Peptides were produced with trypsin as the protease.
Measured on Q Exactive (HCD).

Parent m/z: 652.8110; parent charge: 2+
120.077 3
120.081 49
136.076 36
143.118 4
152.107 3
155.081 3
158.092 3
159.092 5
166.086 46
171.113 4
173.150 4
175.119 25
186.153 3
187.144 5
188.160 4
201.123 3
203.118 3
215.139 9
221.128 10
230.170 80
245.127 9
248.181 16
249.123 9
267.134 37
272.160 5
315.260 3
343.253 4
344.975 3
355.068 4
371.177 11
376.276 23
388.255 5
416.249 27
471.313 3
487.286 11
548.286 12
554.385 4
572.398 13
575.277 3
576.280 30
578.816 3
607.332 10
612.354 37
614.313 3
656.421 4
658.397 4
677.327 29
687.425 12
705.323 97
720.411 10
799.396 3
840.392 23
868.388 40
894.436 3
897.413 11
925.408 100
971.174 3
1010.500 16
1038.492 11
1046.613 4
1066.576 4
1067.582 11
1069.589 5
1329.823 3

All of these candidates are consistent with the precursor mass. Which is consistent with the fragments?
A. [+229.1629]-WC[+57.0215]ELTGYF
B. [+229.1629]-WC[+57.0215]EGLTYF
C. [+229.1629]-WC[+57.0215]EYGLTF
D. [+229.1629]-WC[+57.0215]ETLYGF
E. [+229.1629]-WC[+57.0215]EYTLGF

The answer is C. Series b and y, matched ions: 4 for A, 4 for B, 8 for C, 4 for D and 5 for E.

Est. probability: 99%
Marked peaks:
* 120.081 = imm F
* 136.076 = imm Y
* 143.118 = GL-CO internal
* 159.092 = imm W
* 166.086 = y1
* 171.113 = GL internal
* 187.144 = LT-CO internal
* 215.139 = LT internal
* 230.170 = tag ion
* 249.123 = y2-H2O
* 267.134 = y2
* 272.160 = GLT internal
* 388.255 = a1
* 416.249 = b1
* 548.286 = a2
* 576.280 = b2
* 677.327 = a3
* 705.323 = b3
* 840.392 = a4
* 868.388 = b4
* 897.413 = a5
* 925.408 = b5
* 1010.500 = a6
* 1038.492 = b6